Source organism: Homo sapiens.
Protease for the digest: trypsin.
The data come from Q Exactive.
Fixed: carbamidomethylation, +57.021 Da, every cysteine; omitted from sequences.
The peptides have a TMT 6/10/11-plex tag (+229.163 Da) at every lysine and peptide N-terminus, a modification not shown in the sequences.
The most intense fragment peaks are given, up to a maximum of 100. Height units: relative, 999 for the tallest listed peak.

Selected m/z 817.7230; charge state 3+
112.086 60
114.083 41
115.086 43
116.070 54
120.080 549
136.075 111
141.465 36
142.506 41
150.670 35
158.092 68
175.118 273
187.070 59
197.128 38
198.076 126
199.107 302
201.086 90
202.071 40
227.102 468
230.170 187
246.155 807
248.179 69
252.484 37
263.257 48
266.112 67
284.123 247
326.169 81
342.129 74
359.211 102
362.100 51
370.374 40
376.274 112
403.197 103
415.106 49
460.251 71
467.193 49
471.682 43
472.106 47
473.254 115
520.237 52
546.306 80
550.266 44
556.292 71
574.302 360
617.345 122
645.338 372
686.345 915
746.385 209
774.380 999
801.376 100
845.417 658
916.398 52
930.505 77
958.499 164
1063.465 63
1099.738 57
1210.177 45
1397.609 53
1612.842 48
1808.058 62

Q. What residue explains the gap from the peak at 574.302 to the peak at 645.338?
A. The interval measures 71.036 and matches alanine (A), residue mass 71.037.

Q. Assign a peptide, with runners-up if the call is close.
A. ENTAEALPEGFFDDPEVDAR
Probability correct: 0.99
Also possible: nothing close

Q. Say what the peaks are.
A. {"imm. R-NH3": 112.086, "imm. F": 120.080, "y1-NH3+": 158.092, "y1+": 175.118, "internal EG": 187.070, "internal PE-CO": 199.107, "internal AE": 201.086, "internal PE": 227.102, "intact tag": 230.170, "y2+": 246.155, "internal PEG-H2O": 266.112, "internal PEG": 284.123, "internal PEV": 326.169, "internal DPE": 342.129, "b1+": 359.211, "y4+": 460.251, "internal GFFD": 467.193, "b2+": 473.254, "a3+": 546.306, "b3-H2O+": 556.292, "b3+": 574.302, "a4+": 617.345, "b4+": 645.338, "y6+": 686.345, "a5+": 746.385, "b5+": 774.380, "y7+": 801.376, "b6+": 845.417, "y8+": 916.398, "a7+": 930.505, "b7+": 958.499, "y9+": 1063.465}

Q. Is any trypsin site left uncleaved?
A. Zero missed sites.

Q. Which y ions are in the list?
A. y1, y2, y4, y6, y7, y8 and y9.

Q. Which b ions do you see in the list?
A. b1, b2, b3, b4, b5, b6 and b7.

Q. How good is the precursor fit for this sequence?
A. With a calculated m/z of 817.7220, the error comes to +1.3 ppm.